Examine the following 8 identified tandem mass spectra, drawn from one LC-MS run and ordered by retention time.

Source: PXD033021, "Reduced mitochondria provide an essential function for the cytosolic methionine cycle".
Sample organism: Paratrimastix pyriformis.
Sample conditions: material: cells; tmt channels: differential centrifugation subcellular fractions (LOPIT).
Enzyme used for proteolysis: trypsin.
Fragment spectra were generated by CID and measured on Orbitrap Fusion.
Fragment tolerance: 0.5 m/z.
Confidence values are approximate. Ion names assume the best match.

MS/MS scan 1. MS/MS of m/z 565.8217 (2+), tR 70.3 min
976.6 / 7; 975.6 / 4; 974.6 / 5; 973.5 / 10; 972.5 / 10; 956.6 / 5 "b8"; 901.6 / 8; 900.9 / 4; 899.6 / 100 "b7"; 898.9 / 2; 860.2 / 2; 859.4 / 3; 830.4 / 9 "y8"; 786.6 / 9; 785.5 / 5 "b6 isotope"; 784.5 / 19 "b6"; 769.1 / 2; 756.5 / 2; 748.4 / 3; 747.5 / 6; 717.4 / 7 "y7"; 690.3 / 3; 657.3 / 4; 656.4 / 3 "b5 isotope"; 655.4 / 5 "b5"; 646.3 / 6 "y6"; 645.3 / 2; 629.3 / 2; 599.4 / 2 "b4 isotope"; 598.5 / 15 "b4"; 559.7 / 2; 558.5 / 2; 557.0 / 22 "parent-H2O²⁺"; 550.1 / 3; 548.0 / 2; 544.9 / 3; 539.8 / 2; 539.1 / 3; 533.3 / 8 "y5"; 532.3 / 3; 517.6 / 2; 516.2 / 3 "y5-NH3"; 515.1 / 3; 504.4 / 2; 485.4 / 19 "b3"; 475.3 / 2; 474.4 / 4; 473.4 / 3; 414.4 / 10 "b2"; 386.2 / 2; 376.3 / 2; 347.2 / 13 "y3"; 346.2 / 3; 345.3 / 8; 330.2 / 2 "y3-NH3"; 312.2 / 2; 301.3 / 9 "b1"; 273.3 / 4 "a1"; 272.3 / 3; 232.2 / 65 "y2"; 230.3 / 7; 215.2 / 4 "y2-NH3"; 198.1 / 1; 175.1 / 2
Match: [TMT6plex]-ALALGEDGR
Reliability: firm
Alternatives: -

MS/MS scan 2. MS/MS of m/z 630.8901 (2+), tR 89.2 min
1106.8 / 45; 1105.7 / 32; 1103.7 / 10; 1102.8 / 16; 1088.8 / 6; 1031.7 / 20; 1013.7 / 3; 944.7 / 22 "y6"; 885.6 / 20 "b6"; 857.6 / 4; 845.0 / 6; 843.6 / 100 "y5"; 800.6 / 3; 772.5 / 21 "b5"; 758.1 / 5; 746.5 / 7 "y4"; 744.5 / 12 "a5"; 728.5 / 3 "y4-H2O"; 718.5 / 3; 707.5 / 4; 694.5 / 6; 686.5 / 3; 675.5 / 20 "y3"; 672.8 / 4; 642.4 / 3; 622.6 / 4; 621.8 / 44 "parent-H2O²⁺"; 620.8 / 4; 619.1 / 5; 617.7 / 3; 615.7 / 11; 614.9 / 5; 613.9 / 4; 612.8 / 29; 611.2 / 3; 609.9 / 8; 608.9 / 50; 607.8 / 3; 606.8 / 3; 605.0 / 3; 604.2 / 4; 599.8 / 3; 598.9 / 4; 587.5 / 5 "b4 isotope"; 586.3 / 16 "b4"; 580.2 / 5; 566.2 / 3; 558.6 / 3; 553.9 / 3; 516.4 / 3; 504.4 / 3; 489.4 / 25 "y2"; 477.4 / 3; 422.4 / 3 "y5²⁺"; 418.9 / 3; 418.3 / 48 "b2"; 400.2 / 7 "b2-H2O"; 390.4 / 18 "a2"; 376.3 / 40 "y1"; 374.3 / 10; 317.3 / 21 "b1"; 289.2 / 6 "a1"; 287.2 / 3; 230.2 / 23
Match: [TMT6plex]-STPAWLK[TMT6plex]
Reliability: firm
Alternatives: -

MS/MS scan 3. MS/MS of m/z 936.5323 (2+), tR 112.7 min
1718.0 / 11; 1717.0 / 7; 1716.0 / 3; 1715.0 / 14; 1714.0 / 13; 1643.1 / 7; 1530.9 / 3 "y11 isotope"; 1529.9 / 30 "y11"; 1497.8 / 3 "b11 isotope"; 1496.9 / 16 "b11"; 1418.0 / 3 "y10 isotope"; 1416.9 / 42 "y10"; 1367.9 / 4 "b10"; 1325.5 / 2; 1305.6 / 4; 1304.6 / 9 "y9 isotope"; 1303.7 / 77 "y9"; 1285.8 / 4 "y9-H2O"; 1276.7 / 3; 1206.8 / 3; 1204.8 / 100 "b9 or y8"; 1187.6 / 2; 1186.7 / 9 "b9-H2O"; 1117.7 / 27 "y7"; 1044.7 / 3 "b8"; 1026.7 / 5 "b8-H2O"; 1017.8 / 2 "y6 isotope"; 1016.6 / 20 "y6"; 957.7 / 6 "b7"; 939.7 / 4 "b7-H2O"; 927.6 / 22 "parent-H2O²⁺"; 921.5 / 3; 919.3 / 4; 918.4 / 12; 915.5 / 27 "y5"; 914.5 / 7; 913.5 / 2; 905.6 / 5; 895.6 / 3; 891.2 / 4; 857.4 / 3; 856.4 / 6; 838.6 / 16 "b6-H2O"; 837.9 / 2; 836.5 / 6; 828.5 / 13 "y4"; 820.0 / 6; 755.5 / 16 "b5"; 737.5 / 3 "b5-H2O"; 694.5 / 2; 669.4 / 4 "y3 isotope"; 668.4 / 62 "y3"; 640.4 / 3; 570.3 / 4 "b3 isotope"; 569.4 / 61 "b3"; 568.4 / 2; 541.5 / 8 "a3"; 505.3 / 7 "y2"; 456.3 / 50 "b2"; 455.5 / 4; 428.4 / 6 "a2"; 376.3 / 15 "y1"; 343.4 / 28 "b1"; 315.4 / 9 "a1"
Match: [TMT6plex]-LLIVSTTSC[Carbamidomethyl]YEK[TMT6plex]
Reliability: firm
Alternatives: -

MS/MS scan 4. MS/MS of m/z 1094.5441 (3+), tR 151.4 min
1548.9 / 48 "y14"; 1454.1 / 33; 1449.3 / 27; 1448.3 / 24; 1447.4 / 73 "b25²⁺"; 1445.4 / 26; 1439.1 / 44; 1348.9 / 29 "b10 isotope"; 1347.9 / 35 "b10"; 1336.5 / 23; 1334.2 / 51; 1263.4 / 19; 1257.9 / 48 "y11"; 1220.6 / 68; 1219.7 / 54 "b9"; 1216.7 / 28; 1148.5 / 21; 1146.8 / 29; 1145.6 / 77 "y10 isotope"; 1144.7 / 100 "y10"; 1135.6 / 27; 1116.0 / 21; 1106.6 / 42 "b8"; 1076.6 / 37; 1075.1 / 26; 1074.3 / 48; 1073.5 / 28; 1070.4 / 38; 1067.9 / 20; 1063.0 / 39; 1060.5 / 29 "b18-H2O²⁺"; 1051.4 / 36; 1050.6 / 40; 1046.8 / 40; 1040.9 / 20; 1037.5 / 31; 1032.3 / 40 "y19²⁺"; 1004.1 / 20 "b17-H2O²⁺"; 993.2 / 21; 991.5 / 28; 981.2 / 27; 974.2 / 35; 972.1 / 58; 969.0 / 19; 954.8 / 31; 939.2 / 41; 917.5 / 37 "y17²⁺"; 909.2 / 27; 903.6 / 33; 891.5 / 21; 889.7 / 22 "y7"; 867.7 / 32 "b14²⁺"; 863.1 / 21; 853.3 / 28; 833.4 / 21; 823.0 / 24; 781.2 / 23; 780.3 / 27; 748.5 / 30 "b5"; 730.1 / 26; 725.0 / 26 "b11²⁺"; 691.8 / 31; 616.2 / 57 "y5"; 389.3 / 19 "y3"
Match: [TMT6plex]-QAFTADGWLQTGDIGSM[Oxidation]LPTGC[Carbamidomethyl]LQVVDR
Reliability: good
Alternatives: -

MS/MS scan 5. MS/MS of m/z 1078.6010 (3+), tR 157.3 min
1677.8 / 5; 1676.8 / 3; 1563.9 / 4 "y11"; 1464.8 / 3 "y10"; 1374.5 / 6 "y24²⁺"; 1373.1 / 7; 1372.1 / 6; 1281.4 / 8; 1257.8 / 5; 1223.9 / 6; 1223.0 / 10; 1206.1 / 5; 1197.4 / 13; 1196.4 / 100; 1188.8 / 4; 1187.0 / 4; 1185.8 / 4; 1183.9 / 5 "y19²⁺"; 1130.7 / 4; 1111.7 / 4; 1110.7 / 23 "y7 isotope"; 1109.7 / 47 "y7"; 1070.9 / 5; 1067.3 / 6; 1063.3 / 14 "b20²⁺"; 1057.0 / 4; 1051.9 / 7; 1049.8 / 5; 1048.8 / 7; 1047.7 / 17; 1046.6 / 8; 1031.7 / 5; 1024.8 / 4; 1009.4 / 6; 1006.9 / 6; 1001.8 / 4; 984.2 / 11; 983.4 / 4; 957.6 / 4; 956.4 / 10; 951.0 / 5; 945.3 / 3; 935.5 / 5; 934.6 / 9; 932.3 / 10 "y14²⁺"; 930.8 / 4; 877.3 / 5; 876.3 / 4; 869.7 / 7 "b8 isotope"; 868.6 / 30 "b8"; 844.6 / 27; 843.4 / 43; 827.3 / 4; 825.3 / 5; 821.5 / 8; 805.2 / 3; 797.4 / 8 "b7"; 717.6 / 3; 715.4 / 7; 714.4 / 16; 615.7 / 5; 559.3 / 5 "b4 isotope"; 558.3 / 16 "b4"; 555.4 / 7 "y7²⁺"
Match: [TMT6plex]-DAAAPAAAPLPPVPTTVELLPNM[Oxidation]VEFK[TMT6plex]
Reliability: good
Alternatives: -

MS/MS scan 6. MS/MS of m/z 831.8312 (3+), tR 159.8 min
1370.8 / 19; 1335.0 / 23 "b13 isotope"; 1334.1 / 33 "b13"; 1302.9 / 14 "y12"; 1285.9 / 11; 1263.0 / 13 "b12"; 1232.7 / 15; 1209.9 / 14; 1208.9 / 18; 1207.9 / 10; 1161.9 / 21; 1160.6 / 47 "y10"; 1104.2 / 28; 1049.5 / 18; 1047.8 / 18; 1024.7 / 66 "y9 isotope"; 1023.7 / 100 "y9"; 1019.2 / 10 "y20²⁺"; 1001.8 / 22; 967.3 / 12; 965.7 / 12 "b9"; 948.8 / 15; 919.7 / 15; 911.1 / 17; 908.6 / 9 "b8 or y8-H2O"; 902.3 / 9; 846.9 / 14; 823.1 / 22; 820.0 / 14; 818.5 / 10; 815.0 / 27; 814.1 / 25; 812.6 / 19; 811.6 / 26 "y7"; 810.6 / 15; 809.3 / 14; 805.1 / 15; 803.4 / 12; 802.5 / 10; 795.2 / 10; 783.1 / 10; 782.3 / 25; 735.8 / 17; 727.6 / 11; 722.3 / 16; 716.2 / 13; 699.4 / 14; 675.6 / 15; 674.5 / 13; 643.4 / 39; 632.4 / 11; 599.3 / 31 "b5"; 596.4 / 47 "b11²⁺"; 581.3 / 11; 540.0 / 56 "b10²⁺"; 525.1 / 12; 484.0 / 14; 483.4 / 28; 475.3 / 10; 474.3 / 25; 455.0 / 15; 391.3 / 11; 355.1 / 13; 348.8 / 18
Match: [TMT6plex]-AGVAAPLVGLLAAHPDLPAELLR
Reliability: good
Alternatives: -

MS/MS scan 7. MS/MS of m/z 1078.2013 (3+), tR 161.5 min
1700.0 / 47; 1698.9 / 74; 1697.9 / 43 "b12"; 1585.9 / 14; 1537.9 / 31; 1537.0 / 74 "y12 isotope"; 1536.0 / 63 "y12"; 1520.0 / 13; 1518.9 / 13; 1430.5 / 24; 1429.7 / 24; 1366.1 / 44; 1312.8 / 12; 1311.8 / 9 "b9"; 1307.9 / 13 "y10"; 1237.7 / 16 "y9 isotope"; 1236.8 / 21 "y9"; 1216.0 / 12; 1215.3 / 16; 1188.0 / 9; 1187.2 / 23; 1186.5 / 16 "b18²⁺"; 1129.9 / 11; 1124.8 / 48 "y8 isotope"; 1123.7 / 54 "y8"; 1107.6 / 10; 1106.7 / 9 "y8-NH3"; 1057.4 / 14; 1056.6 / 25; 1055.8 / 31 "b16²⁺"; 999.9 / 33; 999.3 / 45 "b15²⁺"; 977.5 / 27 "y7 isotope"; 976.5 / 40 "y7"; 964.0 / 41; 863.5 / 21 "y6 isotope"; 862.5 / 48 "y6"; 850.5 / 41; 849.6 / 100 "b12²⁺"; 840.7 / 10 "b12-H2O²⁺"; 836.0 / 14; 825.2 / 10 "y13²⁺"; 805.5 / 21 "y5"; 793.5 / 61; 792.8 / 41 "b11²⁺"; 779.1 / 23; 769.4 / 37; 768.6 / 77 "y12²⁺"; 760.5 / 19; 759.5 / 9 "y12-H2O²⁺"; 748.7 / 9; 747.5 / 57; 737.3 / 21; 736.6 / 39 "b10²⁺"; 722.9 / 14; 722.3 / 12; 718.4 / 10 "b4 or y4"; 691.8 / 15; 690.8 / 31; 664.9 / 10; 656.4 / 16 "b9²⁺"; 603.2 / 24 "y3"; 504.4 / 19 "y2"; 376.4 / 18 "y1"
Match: [TMT6plex]-HFFGFTDDDC[Carbamidomethyl]LLPMAIFNGSDVQK[TMT6plex]
Reliability: firm
Alternatives: -

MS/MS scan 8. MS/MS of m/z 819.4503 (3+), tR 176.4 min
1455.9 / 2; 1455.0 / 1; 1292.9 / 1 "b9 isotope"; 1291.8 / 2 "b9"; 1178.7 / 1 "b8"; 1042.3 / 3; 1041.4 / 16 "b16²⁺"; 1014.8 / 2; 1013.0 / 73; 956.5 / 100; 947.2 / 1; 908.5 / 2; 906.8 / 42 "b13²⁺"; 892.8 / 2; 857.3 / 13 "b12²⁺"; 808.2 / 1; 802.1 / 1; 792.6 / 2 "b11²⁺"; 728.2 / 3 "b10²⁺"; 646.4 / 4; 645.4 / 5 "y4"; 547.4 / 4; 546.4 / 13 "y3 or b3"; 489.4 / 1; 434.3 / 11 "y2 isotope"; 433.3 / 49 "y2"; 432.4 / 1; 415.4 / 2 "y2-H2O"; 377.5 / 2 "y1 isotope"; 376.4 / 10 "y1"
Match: [TMT6plex]-STQELFDQLYEEVVLGK[TMT6plex]
Reliability: good
Alternatives: -